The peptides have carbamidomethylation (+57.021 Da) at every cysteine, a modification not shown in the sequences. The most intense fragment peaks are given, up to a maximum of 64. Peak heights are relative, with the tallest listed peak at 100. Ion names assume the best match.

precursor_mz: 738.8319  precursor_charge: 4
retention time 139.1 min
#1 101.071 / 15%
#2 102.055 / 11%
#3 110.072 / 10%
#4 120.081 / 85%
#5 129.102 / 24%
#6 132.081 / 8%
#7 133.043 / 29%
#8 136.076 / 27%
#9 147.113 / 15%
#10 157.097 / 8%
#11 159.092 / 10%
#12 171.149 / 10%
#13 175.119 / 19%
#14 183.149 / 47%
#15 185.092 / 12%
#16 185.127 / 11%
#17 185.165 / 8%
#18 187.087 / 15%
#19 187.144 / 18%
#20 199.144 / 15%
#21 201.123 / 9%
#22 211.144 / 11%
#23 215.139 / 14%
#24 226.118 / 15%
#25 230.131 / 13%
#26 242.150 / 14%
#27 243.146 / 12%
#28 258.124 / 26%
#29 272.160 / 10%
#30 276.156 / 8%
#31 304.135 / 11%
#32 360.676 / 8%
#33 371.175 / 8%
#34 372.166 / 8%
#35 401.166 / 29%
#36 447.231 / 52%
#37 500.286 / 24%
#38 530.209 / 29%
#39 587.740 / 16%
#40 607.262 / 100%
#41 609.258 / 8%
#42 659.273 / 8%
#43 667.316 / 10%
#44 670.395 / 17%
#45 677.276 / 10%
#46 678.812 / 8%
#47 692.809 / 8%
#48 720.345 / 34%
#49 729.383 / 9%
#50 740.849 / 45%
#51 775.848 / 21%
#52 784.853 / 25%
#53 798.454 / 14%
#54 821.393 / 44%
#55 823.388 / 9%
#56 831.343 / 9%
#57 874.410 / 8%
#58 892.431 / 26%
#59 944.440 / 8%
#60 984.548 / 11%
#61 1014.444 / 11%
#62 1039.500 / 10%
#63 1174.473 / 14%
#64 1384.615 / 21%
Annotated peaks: 175.119 y1+ +R | 447.231 y4+ +GSQ | 607.262 y5+ +C | 304.135 y5++ | 720.345 y6+ +L | 360.676 y6++ | 821.393 y7+ +T | 892.431 y8+ +A | 1039.500 y9+ +F | 258.124 b2+ +AW | 372.166 b3+ +N | 1014.444 b8+ | 1174.473 b9+ +C | 587.740 b9++ | 1384.615 b11+ +PI | 692.809 b11++ | 784.853 b13++ +PS | 775.848 b13-H2O++ | 230.131 a2+ | 157.097 int. PS-CO | 183.149 int. PI-CO | 185.092 int. PS | 187.144 int. TL-CO | 211.144 int. PI | 215.139 int. TL | 243.146 int. NK | 371.175 int. CPI | 401.166 int. PSTD | 530.209 int. PSTDE | 677.276 int. PSTDEF | 101.071 imm(Q) | 102.055 imm(E) | 120.081 imm(F) | 133.043 imm(C(cam)) | 159.092 imm(W)
Call: AWNKPCEQCPIPSTDEFATLCGSQR, probability 99%
Modifications: only the fixed ones | Calculated mass: 2951.3000 Da | Mass error: -0.5 ppm | Protein: Fibrillin-1 (FBN1, P35555) | Taxon: Homo sapiens | Precursor neutral mass: 2951.298 Da | Order not fixed by the main ion series: A1-W2, K4-Q8, P10-I11, P12-S13, T14-E16, G22-Q24

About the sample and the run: Biological source: Homo sapiens. The sample: material: prostate tissue (FFPE); method: Super-SILAC spike-in, Q Exactive; extract: whole cell protein extract, FASP, SAX fractionated. Proteins were subjected to digestion with trypsin. Precursors were fragmented using HCD.